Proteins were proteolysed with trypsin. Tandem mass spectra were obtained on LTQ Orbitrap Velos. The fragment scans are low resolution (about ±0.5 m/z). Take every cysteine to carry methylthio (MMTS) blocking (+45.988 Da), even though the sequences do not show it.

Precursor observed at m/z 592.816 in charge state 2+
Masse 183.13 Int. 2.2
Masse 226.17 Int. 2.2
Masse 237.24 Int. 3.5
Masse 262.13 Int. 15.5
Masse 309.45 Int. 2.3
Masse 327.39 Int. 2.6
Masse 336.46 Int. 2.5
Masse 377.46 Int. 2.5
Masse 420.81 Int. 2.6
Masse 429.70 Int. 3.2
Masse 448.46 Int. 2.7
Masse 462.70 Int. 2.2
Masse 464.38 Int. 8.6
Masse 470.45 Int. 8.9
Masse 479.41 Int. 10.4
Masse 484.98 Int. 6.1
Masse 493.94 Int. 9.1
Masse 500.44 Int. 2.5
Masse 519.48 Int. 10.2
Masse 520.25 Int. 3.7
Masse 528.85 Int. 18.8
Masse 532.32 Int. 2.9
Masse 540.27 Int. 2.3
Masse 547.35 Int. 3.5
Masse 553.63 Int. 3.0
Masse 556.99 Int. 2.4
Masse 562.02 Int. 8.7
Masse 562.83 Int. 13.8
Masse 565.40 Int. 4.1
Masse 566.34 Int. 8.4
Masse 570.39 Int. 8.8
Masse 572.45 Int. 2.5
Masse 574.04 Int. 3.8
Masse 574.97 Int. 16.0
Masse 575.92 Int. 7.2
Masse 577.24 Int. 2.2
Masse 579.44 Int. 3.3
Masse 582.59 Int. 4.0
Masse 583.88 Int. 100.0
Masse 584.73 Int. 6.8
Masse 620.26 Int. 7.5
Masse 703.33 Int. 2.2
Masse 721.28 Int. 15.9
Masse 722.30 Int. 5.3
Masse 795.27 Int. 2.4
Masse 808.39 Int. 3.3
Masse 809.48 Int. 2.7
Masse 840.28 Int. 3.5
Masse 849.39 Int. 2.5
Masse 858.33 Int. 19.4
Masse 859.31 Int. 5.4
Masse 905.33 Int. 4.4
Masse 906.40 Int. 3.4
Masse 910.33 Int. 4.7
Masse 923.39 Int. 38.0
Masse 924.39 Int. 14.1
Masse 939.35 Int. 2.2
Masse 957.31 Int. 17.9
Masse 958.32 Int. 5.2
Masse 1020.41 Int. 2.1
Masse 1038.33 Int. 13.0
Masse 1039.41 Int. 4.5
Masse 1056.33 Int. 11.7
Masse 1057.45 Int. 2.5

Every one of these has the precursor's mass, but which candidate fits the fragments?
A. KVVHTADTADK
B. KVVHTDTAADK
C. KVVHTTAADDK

C, namely KVVHTTAADDK. Matched b and y ions stand at 16 for A, 16 for B and 19 for C.

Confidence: 0.99
What each peak is:
| m/z | ion |
|---|---|
| 583.88 | precursor-H2O 2+ |
| 923.39 | b9 |
| 858.33 | y8 |
| 528.85 | y10 2+ |
| 957.31 | y9 |
| 721.28 | y7 |
| 262.13 | y2 |
| 924.39 | b9 iso1 |
| 1038.33 | b10 |
| 1056.33 | y10 |
| 479.41 | y9 2+ |
| 470.45 | y9-H2O 2+ |
| 464.38 | b4 |
| 620.26 | y6 |
| 859.31 | y8 iso1 |
| 722.30 | y7 iso1 |
| 958.32 | y9 iso1 |
| 905.33 | b9-H2O |
| 565.40 | b5 |
| 840.28 | y8-H2O |
| 547.35 | b5-H2O |
| 808.39 | b8 |
| 1057.45 | y10 iso1 |
| 703.33 | y7-H2O |
| 939.35 | y9-H2O |
| 1020.41 | b10-H2O |